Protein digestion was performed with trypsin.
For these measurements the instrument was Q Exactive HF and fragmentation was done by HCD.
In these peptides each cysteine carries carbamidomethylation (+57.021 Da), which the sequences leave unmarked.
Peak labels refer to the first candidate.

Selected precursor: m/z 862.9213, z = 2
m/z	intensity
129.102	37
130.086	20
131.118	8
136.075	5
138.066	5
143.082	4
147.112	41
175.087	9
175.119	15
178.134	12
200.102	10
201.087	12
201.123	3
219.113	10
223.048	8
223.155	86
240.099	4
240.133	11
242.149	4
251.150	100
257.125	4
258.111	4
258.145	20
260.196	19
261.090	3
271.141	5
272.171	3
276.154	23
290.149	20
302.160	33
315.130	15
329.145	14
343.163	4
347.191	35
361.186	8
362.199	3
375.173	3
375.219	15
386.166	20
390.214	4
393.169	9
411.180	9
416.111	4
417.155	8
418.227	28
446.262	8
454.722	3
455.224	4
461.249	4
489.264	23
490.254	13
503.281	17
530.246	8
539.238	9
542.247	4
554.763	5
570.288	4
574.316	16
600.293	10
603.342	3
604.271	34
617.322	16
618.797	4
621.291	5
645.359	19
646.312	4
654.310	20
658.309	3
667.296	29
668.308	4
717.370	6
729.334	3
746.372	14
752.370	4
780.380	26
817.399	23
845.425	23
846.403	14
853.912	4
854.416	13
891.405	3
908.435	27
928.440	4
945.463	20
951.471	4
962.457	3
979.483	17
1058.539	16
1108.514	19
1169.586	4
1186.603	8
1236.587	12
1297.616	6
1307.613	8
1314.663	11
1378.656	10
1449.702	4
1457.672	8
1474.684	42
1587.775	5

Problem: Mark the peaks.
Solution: 147.112 [y1 +K], 276.154 [y2 +E], 347.191 [y3 +A], 418.227 [y4 +A], 489.264 [y5 +A], 617.322 [y6 +Q], 746.372 [y7 +E], 817.399 [y8 +A], 945.463 [y9 +Q], 1058.539 [y10 +L], 1186.603 [y11 +Q], 1314.663 [y12 +Q], 1474.684 [y13 +C], 1587.775 [y14 +L], 251.150 [b2 +HL], 411.180 [b3 +C], 539.238 [b4 +Q], 667.296 [b5 +Q], 780.380 [b6 +L], 908.435 [b7 +Q], 454.722 [b7++], 979.483 [b8 +A], 1108.514 [b9 +E], 554.763 [b9++], 1236.587 [b10 +Q], 618.797 [b10++], 1307.613 [b11 +A], 654.310 [b11++], 1378.656 [b12 +A], 1449.702 [b13 +A], 129.102 [y1-H2O], 130.086 [y1-NH3], 258.145 [y2-H2O], 600.293 [y6-NH3], 729.334 [y7-NH3], 928.440 [y9-NH3], 1169.586 [y11-NH3], 1457.672 [y13-NH3], 393.169 [b3-H2O], 891.405 [b7-NH3], 962.457 [b8-NH3], 223.155 [a2], 853.912 [prec-H2O++], 854.416 [prec-NH3++], 143.082 [internal AA], 200.102 [internal QA], 201.087 [internal AE], 242.149 [internal QL], 257.125 [internal QQ], 271.141 [internal QAA], 329.145 [internal QAE], 417.155 [internal CQQ]

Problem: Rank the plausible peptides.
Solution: HLCQQLQAEQAAAEK
Reliability: 99%
Close rivals: none close

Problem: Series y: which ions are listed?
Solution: y1, y2, y3, y4, y5, y6, y7, y8, y9, y10, y11, y12, y13 and y14.

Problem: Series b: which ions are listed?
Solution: b2, b3, b4, b5, b6, b7, b8, b9, b10, b11, b12 and b13.

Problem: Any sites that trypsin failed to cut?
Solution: No missed sites.

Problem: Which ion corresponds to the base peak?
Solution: m/z: 251.150 | Ion: b2 | Description: the first 2 residues (HL), charge 1+